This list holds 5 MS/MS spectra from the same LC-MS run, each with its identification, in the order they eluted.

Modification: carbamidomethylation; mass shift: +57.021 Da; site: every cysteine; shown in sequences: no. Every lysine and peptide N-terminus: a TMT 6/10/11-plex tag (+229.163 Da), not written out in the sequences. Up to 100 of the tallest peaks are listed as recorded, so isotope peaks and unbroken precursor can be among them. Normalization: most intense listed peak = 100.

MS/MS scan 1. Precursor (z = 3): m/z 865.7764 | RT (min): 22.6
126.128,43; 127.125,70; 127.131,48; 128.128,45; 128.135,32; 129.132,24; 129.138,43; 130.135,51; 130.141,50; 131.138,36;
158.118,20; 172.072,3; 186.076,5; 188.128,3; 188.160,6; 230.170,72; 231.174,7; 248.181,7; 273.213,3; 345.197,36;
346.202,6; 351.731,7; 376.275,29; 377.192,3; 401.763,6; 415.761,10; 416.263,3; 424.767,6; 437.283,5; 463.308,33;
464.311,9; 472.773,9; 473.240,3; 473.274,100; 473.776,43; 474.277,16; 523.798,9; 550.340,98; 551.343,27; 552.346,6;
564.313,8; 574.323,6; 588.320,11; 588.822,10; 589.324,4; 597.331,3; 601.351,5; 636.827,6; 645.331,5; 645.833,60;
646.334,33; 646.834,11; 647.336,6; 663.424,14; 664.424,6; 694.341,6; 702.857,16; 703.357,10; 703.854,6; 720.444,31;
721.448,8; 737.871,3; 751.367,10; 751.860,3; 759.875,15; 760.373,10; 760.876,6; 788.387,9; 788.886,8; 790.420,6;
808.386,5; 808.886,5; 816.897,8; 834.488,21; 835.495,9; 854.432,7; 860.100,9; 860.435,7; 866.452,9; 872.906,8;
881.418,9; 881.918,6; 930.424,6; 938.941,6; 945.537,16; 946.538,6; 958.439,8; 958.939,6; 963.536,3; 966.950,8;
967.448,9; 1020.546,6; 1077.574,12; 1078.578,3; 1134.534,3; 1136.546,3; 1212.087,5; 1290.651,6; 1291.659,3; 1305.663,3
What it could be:
1. DKQDTEDNNGGENGISSK, 0.99
Modifications: only the fixed ones; Precursor error: +1.7 ppm; Bond coverage: 17 of 17; Source protein: Myosin light chain kinase family, member 4 (Mylk4, A0A5F8MPR5)
Marked peaks:
- 126.128: tag reporter
- 127.125: tag reporter
- 127.131: tag reporter
- 128.128: tag reporter
- 128.135: tag reporter
- 129.132: tag reporter
- 129.138: tag reporter
- 130.135: tag reporter
- 130.141: tag reporter
- 131.138: tag reporter
- 172.072: int(NG)
- 230.170: intact tag
- 231.174: intact tag iso1
- 345.197: b(1)
- 346.202: b(1) iso1
- 351.731: b(2)²⁺
- 376.275: y(1)
- 415.761: b(3)²⁺
- 416.263: b(3)²⁺ iso1
- 463.308: y(2)
- 464.311: y(2) iso1
- 473.274: b(4)²⁺
- 473.776: b(4)²⁺ iso1
- 474.277: b(4)²⁺ iso2
- 523.798: b(5)²⁺
- 550.340: y(3)
- 551.343: y(3) iso1
- 552.346: y(3) iso2
- 588.320: b(6)²⁺
- 588.822: b(6)²⁺ iso1
- 589.324: b(6)²⁺ iso2
- 601.351: int(KQD)
- 636.827: b(7)-H2O²⁺
- 645.833: b(7)²⁺
- 646.334: b(7)²⁺ iso1
- 646.834: b(7)²⁺ iso2
- 647.336: b(7)²⁺ iso3
- 663.424: y(4)
- 664.424: y(4) iso1
- 694.341: b(8)-NH3²⁺
- 702.857: b(8)²⁺
- 703.357: b(8)²⁺ iso1
- 703.854: b(8)²⁺ iso2
- 720.444: y(5)
- 721.448: y(5) iso1
- 751.367: b(9)-NH3²⁺
- 759.875: b(9)²⁺
- 760.373: b(9)²⁺ iso1
- 760.876: b(9)²⁺ iso2
- 788.387: b(10)²⁺
- 788.886: b(10)²⁺ iso1
- 808.386: b(11)-NH3²⁺
- 808.886: b(11)-NH3²⁺ iso1
- 816.897: b(11)²⁺
- 834.488: y(6)
- 835.495: y(6) iso1
- 860.100: parent-NH3³⁺
- 860.435: parent-NH3³⁺ iso1
- 872.906: b(12)-NH3²⁺
- 881.418: b(12)²⁺
- 881.918: b(12)²⁺ iso1
- 945.537: b(4)
- 946.538: b(4) iso1
- 958.439: b(14)-NH3²⁺
- 958.939: b(14)-NH3²⁺ iso1
- 963.536: y(7)
- 966.950: b(14)²⁺
- 967.448: b(14)²⁺ iso1
- 1020.546: y(8)
- 1077.574: y(9)
- 1078.578: y(9) iso1
- 1290.651: b(7)
- 1291.659: b(7) iso1
- 1305.663: y(11)

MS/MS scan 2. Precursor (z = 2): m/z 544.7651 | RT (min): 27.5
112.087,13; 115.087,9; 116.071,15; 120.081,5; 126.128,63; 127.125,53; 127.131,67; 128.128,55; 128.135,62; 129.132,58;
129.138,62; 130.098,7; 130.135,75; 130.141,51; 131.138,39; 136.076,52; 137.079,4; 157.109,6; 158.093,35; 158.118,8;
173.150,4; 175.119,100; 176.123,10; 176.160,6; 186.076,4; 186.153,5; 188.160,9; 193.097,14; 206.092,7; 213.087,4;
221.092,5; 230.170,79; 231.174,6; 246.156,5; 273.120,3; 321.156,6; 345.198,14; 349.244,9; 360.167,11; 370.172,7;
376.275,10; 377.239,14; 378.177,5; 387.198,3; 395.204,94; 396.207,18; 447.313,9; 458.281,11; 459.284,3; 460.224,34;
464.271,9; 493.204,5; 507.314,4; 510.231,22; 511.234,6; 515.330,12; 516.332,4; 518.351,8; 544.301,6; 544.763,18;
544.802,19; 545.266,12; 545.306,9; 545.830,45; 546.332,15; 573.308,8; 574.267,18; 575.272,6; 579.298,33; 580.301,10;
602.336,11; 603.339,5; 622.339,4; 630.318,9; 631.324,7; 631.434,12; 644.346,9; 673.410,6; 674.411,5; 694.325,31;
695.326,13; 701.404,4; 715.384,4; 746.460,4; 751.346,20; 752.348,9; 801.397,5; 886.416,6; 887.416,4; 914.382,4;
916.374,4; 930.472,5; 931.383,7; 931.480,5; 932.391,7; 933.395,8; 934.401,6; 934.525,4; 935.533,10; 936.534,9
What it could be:
1. FSDDGYR, 0.99
Modifications: only the fixed ones; Precursor error: +1.8 ppm; Bond coverage: 6 of 6; Source protein: Frizzled-7 (Fzd7, Q61090)
Marked peaks:
- 112.087: imm R-NH3
- 120.081: imm F
- 126.128: tag reporter
- 127.125: tag reporter
- 127.131: tag reporter
- 128.128: tag reporter
- 128.135: tag reporter
- 129.132: tag reporter
- 129.138: tag reporter
- 130.135: tag reporter
- 130.141: tag reporter
- 131.138: tag reporter
- 136.076: imm Y
- 137.079: imm Y iso1
- 157.109: y(1)-H2O
- 158.093: y(1)-NH3
- 175.119: y(1)
- 176.123: y(1) iso1
- 193.097: int(GY-CO)
- 221.092: int(GY)
- 230.170: intact tag
- 231.174: intact tag iso1
- 321.156: y(2)-NH3
- 349.244: a(1)
- 377.239: b(1)
- 378.177: y(3)-NH3
- 395.204: y(3)
- 396.207: y(3) iso1
- 464.271: b(2)
- 493.204: y(4)-NH3
- 510.231: y(4)
- 511.234: y(4) iso1
- 544.763: parent²⁺
- 545.266: parent²⁺ iso1
- 579.298: b(3)
- 580.301: b(3) iso1
- 694.325: b(4)
- 695.326: b(4) iso1
- 751.346: b(5)
- 752.348: b(5) iso1

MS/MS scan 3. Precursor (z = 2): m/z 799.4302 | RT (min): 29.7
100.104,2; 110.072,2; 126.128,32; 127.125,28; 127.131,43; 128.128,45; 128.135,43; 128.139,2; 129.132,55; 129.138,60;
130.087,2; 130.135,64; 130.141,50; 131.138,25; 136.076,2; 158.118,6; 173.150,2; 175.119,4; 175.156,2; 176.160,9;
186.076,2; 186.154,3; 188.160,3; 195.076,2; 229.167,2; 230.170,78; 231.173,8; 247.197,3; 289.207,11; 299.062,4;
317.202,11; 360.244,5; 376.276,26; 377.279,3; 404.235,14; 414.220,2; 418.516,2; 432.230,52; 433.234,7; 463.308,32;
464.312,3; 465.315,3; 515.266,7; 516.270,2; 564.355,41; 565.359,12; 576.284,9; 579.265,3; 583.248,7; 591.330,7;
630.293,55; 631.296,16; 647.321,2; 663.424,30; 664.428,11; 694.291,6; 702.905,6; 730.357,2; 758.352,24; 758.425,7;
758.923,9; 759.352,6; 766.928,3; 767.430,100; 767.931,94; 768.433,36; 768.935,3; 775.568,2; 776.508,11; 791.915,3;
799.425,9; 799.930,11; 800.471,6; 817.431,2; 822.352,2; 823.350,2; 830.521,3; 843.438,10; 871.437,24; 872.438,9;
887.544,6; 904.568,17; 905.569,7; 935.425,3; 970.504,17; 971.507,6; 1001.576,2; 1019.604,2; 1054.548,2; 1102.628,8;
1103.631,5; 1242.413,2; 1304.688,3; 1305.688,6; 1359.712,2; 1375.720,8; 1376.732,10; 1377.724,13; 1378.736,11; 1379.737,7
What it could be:
1. SDM[Oxidation]DQIVTSK, 0.99
Modifications: oxidation on M3; Precursor error: +1.5 ppm; Bond coverage: 9 of 9; Source protein: Protein Niban 1 (Niban1, Q3UW53)
Marked peaks:
- 126.128: tag reporter
- 127.125: tag reporter
- 127.131: tag reporter
- 128.128: tag reporter
- 128.135: tag reporter
- 128.139: tag reporter
- 129.132: tag reporter
- 129.138: tag reporter
- 130.135: tag reporter
- 130.141: tag reporter
- 131.138: tag reporter
- 230.170: intact tag
- 231.173: intact tag iso1
- 289.207: a(1)
- 317.202: b(1)
- 376.276: y(1)
- 377.279: y(1) iso1
- 404.235: a(2)
- 414.220: b(2)-H2O
- 432.230: b(2)
- 433.234: b(2) iso1
- 463.308: y(2)
- 464.312: y(2) iso1
- 515.266: b(3)-CH4SO
- 516.270: b(3)-CH4SO iso1
- 564.355: y(3)
- 565.359: y(3) iso1
- 579.265: b(3)
- 630.293: b(4)-CH4SO
- 631.296: b(4)-CH4SO iso1
- 663.424: y(4)
- 664.428: y(4) iso1
- 694.291: b(4)
- 758.352: b(5)-CH4SO
- 759.352: b(5)-CH4SO iso1
- 767.430: parent-CH4SO²⁺
- 767.931: parent-CH4SO²⁺ iso1
- 768.433: parent-CH4SO²⁺ iso2
- 768.935: parent-CH4SO²⁺ iso3
- 776.508: y(5)
- 799.425: parent²⁺
- 799.930: parent²⁺ iso1
- 822.352: b(5)
- 823.350: b(5) iso1
- 871.437: b(6)-CH4SO
- 872.438: b(6)-CH4SO iso1
- 887.544: y(6)-NH3
- 904.568: y(6)
- 905.569: y(6) iso1
- 970.504: b(7)-CH4SO
- 971.507: b(7)-CH4SO iso1
- 1001.576: y(7)-H2O
- 1102.628: y(8)-CH4SO
- 1103.631: y(8)-CH4SO iso1

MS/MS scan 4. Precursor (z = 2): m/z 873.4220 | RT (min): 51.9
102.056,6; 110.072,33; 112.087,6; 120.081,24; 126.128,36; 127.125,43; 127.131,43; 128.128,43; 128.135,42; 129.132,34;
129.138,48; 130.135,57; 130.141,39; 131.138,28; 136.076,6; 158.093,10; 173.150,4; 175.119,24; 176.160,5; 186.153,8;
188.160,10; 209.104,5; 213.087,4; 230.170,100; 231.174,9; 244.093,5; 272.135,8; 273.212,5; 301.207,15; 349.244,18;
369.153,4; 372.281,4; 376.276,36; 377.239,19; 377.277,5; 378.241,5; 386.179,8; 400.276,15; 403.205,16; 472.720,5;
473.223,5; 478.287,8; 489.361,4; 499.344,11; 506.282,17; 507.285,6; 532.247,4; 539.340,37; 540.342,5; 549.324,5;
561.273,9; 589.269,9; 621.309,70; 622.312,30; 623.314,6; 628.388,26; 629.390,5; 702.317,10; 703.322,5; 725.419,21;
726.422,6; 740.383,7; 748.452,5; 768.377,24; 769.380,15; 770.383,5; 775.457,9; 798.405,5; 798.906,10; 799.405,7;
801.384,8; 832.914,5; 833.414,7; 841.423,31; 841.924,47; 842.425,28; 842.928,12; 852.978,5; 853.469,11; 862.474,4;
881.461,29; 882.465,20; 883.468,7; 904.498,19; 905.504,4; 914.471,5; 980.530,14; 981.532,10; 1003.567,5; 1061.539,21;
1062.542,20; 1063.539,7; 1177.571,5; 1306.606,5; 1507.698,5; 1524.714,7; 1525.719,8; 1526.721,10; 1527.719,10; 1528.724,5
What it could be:
1. FEDFLVSM[Oxidation]ENNR, 0.99
Modifications: oxidation on M8; Precursor error: +0.1 ppm; Bond coverage: 9 of 11; Source protein: Spectrin beta chain, erythrocytic (Sptb, P15508)
Marked peaks:
- 102.056: imm E
- 112.087: imm R-NH3
- 120.081: imm F
- 126.128: tag reporter
- 127.125: tag reporter
- 127.131: tag reporter
- 128.128: tag reporter
- 128.135: tag reporter
- 129.132: tag reporter
- 129.138: tag reporter
- 130.135: tag reporter
- 130.141: tag reporter
- 131.138: tag reporter
- 158.093: y(1)-NH3
- 175.119: y(1)
- 230.170: intact tag
- 231.174: intact tag iso1
- 272.135: y(2)-NH3
- 349.244: a(1)
- 377.239: b(1)
- 378.241: b(1) iso1
- 386.179: y(3)-NH3
- 403.205: y(3)
- 478.287: a(2)
- 506.282: b(2)
- 507.285: b(2) iso1
- 532.247: y(4)
- 621.309: b(3)
- 622.312: b(3) iso1
- 623.314: b(3) iso2
- 702.317: y(6)-CH4SO
- 703.322: y(6)-CH4SO iso1
- 740.383: a(4)
- 768.377: b(4)
- 769.380: b(4) iso1
- 770.383: b(4) iso2
- 801.384: y(7)-CH4SO
- 841.423: parent-CH4SO²⁺
- 841.924: parent-CH4SO²⁺ iso1
- 842.425: parent-CH4SO²⁺ iso2
- 842.928: parent-CH4SO²⁺ iso3
- 853.469: a(5)
- 881.461: b(5)
- 882.465: b(5) iso1
- 883.468: b(5) iso2
- 914.471: y(8)-CH4SO
- 980.530: b(6)
- 981.532: b(6) iso1
- 1061.539: y(9)-CH4SO
- 1062.542: y(9)-CH4SO iso1
- 1063.539: y(9)-CH4SO iso2

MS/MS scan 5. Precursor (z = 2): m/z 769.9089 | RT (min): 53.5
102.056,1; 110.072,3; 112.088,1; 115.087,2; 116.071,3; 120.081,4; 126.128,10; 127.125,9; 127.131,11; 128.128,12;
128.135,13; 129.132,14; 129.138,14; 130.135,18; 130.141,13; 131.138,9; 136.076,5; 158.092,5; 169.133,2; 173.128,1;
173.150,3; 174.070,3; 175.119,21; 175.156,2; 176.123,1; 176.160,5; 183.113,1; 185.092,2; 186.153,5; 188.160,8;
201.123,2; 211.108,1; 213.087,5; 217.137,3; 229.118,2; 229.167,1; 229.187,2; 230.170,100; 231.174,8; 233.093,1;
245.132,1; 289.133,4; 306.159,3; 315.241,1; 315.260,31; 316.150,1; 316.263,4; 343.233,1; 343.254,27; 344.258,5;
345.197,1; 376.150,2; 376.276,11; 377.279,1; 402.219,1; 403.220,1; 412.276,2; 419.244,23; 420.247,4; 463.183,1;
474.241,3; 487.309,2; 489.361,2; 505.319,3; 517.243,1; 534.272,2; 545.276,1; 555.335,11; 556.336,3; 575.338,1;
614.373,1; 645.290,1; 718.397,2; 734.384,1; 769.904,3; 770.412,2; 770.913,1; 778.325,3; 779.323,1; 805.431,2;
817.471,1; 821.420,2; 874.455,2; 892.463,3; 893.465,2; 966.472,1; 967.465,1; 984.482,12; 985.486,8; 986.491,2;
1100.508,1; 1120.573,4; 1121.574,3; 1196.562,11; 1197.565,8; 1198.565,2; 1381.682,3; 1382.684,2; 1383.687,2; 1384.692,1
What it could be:
1. LPDYSSIDIMR, 0.99
Modifications: only the fixed ones; Precursor error: +1.3 ppm; Bond coverage: 9 of 10; Source protein: E3 ubiquitin-protein ligase TRIP12 (Trip12, G5E870)
Marked peaks:
- 112.088: imm R-NH3
- 126.128: tag reporter
- 127.125: tag reporter
- 127.131: tag reporter
- 128.128: tag reporter
- 128.135: tag reporter
- 129.132: tag reporter
- 129.138: tag reporter
- 130.135: tag reporter
- 130.141: tag reporter
- 131.138: tag reporter
- 136.076: imm Y
- 158.092: y(1)-NH3
- 173.128: int(SI-CO)
- 175.119: y(1)
- 176.123: y(1) iso1
- 183.113: int(SI-H2O)
- 185.092: int(PD-CO)
- 201.123: int(SI)
- 213.087: int(PD)
- 217.137: int(IM-CO)
- 229.118: int(ID)
- 230.170: intact tag
- 231.174: intact tag iso1
- 245.132: int(IM)
- 289.133: y(2)-NH3
- 306.159: y(2)
- 315.260: a(1)
- 316.150: int(SID)
- 316.263: a(1) iso1
- 343.254: b(1)
- 344.258: b(1) iso1
- 376.150: int(PDY)
- 402.219: y(3)-NH3
- 419.244: y(3)
- 420.247: y(3) iso1
- 463.183: int(PDYS)
- 517.243: y(4)-NH3
- 534.272: y(4)
- 555.335: b(3)
- 556.336: b(3) iso1
- 718.397: b(4)
- 734.384: y(6)
- 769.904: parent²⁺
- 770.412: parent²⁺ iso1
- 770.913: parent²⁺ iso2
- 805.431: b(5)
- 821.420: y(7)
- 874.455: b(6)-H2O
- 892.463: b(6)
- 893.465: b(6) iso1
- 966.472: y(8)-H2O
- 967.465: y(8)-NH3
- 984.482: y(8)
- 985.486: y(8) iso1
- 986.491: y(8) iso2
- 1120.573: b(8)
- 1121.574: b(8) iso1
- 1196.562: y(10)
- 1197.565: y(10) iso1
- 1198.565: y(10) iso2

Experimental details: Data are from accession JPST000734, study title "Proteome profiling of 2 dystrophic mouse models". This one is from Mus musculus. Recorded for this sample: strain: C57BL/6 background; material: tibialis anterior muscle; health: mixed: healthy and Duchenne muscular dystrophy models; time: 80 weeks of age; multiplexed genotypes: wild type, mdx, mdx52 (3 mice each); fraction: IEF fraction 22. The sample was digested using trypsin. MS/MS on Q Exactive, fragmentation by HCD.